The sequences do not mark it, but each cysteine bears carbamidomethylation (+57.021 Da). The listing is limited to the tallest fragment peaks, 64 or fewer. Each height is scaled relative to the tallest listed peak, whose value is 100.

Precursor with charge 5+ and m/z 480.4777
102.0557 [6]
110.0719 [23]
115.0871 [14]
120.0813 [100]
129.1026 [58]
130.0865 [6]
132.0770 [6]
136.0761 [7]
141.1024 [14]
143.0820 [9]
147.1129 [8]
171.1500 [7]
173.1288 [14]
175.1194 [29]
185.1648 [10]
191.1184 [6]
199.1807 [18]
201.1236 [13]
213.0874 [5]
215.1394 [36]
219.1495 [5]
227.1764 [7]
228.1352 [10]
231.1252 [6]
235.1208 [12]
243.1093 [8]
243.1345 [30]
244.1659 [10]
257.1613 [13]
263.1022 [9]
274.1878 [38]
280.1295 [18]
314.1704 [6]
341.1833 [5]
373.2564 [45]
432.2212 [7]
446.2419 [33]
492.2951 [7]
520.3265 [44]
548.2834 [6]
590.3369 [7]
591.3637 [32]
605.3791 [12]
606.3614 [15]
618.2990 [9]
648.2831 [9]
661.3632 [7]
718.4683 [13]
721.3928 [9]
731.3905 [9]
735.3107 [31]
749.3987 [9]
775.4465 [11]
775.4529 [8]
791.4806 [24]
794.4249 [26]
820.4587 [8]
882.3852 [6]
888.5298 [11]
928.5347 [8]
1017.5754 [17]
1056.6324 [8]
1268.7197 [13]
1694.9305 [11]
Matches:
  LEVKPHALELPDKHSLAFVVR 99%
Calculated mass: 2397.3532 Da
Error: -0.5 ppm
Explained intensity: 55%
Bond coverage: 14 of 20
From protein: Ribosomal protein uL30-like (RPL7L1, Q6DKI1)
Protein's organism: Homo sapiens
Measured neutral mass: 2397.352 Da
Explained peaks:
mz,ion
175.1194,y1
274.1878,y2
373.2564,y3
520.3265,y4
591.3637,y5
791.4806,y7
928.5347,y8
1056.6324,y9
1268.7197,y11
243.1345,b2
775.4465,b7
888.5298,b8
1017.5754,b9
1694.9305,b15
257.1613,y2-NH3
215.1394,a2
173.1288,internal SL-CO
201.1236,internal SL
213.0874,internal PD
235.1208,internal PH
314.1704,internal ALE
341.1833,internal PDK
548.2834,internal PHALE
102.0557,immonium E
110.0719,immonium H
120.0813,immonium F

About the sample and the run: The sample material stems from Homo sapiens. The protease used was trypsin. What were the spectra measured on? Q Exactive. Note that fragments of known charge are reported as if singly charged.